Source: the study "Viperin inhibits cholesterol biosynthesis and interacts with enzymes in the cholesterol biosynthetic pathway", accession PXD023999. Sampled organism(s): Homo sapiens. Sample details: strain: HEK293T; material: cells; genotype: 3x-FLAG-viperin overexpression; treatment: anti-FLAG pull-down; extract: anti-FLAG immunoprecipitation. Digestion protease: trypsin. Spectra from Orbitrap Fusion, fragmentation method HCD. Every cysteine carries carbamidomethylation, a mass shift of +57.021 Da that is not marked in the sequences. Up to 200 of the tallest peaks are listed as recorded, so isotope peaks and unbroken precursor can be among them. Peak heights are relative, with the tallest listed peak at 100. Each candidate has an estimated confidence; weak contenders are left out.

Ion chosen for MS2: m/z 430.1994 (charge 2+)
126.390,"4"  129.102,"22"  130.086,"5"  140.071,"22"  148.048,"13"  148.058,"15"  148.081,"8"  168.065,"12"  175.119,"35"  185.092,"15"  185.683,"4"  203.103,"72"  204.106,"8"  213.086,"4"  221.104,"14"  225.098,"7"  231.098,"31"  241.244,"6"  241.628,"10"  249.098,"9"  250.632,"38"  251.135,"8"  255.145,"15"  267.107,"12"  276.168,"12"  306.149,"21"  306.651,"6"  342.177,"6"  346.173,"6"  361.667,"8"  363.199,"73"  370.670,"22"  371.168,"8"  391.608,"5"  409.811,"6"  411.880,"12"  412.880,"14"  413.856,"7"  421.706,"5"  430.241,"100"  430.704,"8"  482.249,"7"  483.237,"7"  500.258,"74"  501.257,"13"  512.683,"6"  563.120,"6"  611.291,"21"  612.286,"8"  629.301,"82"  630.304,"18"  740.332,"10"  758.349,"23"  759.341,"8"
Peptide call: TEEHSTR
Assignment confidence: 99%
Modified residues: none
Calculated monoisotopic mass: 858.3832 Da
Precursor error: +1.3 ppm
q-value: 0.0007
Source protein: Bcl-2-associated transcription factor 1 (BCLAF1, Q9NYF8)
Protein positions: 639-645
Residues whose order the peaks leave open: none
Fragment ions: 175.12 [y1], 203.10 [a2], 204.11 [a2 13C], 213.09 [b2-H2O], 225.10 [int(HS)], 231.10 [b2], 241.63 [y4-H2O++], 249.10 [int(EH-H2O)], 250.63 [y4++], 251.14 [y4++ 13C], 267.11 [int(EH)], 276.17 [y2], 306.15 [y5-H2O++], 306.65 [y5-H2O++ 13C], 346.17 [y3-NH3], 363.20 [y3], 370.67 [y6-H2O++], 371.17 [y6-H2O++ 13C], 482.25 [y4-H2O], 483.24 [y4-NH3], 500.26 [y4], 501.26 [y4 13C], 611.29 [y5-H2O], 629.30 [y5], 630.30 [y5 13C], 740.33 [y6-H2O], 758.35 [y6]